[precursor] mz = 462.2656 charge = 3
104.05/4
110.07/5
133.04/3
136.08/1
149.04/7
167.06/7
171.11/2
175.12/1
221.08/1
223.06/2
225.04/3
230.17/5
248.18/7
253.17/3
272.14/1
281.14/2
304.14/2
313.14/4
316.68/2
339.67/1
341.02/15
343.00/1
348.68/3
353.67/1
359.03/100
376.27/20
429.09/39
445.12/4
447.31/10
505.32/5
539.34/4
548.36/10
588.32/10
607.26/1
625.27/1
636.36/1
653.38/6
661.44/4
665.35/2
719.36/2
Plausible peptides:
#1 M[Oxidation]PGVHSVLTAK[TMT6plex] - 0.80
#2 MP[Oxidation]GVHSVLTAK[TMT6plex] - 0.15
Explained peaks, assuming the first:
104.05/4 immonium M
110.07/5 immonium H
133.04/3 unassigned
136.08/1 unassigned
149.04/7 unassigned
167.06/7 unassigned
171.11/2 unassigned
175.12/1 unassigned
221.08/1 unassigned
223.06/2 unassigned
225.04/3 unassigned
230.17/5 whole tag
248.18/7 unassigned
253.17/3 unassigned
272.14/1 unassigned
281.14/2 unassigned
304.14/2 b_6-H2O++
313.14/4 b_6++
316.68/2 unassigned
339.67/1 unassigned
341.02/15 unassigned
343.00/1 unassigned
348.68/3 unassigned
353.67/1 b_7-H2O++
359.03/100 unassigned
376.27/20 y_1
429.09/39 unassigned
445.12/4 unassigned
447.31/10 y_2
505.32/5 unassigned
539.34/4 unassigned
548.36/10 y_3
588.32/10 unassigned
607.26/1 b_6-H2O
625.27/1 b_6
636.36/1 unassigned
653.38/6 unassigned
661.44/4 y_4
665.35/2 unassigned
719.36/2 unassigned

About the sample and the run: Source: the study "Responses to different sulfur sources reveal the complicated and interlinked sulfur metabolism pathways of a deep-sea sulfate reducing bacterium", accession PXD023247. Sample source (organism): Oceanidesulfovibrio marinus. Recorded for this sample: run type: fraction series; strain: CS1; material: cells. Proteins were subjected to digestion with trypsin. The measurements used Q Exactive Plus as the mass spectrometer and HCD for fragmentation.